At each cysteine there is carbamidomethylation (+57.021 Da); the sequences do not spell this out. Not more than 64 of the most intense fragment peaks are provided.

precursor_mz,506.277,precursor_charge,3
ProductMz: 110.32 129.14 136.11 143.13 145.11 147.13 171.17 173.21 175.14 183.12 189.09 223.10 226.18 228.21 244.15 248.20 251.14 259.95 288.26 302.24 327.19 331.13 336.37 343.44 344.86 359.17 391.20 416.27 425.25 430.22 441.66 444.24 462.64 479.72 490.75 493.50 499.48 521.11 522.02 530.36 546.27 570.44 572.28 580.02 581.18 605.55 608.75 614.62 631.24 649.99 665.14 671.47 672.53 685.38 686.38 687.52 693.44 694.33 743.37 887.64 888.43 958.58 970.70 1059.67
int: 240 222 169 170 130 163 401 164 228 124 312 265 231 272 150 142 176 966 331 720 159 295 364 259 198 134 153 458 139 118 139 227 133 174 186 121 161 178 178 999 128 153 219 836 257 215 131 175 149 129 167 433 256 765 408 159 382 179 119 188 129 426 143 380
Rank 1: MGAVVTATDVRPATK
Estimated confidence: near certain, 99%
Molecular formula: C64H113N19O21S | Matched intensity: 41% | Bonds covered: 11 of 14 | Neutral mass: 1515.809 Da
Labelled peaks: y1-H2O 129.14 | y1 147.13 | b2 189.09 | y2 248.20 | y3-NH3 302.24 | y6 2+ 336.37 | b4 359.17 | y4 416.27 | y8 2+ 444.24 | y9 2+ 479.72 | y10 2+ 530.36 | y5 572.28 | y11 2+ 580.02 | y13 2+ 665.14 | y6 671.47 | y14 2+ 693.44 | y8 887.64 | y9 958.58 | y10 1059.67

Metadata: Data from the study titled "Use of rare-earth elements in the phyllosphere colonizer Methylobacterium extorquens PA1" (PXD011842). The sample originates from Methylorubrum extorquens PA1. Experimental condition: strain: PA1; material: bacterial cells. The peptides result from digestion with trypsin. Spectra were acquired by HCD fragmentation; the instrument was Orbitrap Fusion. Fragment m/z values are accurate only to about 0.5.